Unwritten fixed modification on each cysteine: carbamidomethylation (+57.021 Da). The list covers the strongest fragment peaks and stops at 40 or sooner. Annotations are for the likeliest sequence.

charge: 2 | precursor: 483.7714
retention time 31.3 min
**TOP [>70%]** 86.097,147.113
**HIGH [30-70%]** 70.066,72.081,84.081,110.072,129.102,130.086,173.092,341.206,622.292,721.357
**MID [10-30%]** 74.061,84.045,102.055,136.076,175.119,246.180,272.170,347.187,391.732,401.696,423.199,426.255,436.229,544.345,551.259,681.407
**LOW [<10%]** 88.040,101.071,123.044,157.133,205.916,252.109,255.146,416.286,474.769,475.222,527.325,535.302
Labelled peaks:
V immonium: 72.081
Q-17 immonium: 84.045
K-17 immonium: 84.081
L/I immonium: 86.097
a1: 88.040
Q immonium: 101.071
H immonium: 110.072
y1-18: 129.102
y1-17: 130.086
y1: 147.113
y2: 246.180
y6^2: 341.206
y4: 416.286
b4: 423.199
y8^2: 426.255
int(GIHQ): 436.229
parent-18^2: 474.769
y5-17: 527.325
y5: 544.345
b5: 551.259
b6: 622.292
y6: 681.407
b7: 721.357
Sequence: DGIHQAVVK - 0.99
Chemical formula: C42H71N13O13 | Calculated monoisotopic mass: 965.5294 Da | Precursor error: -1.2 ppm | Share of listed intensity explained: 74% | Bonds covered: 7 of 8 | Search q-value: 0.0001 | Observed mass: 965.528 Da | Stretches of unproven order: G2-I3

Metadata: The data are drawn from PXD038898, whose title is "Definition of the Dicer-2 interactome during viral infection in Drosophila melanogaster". This sample is of Drosophila melanogaster origin. Experimental condition: material: whole adult flies; extract: anti-GFP immunoprecipitate. The enzyme used for digestion was trypsin. The instrument was Q Exactive.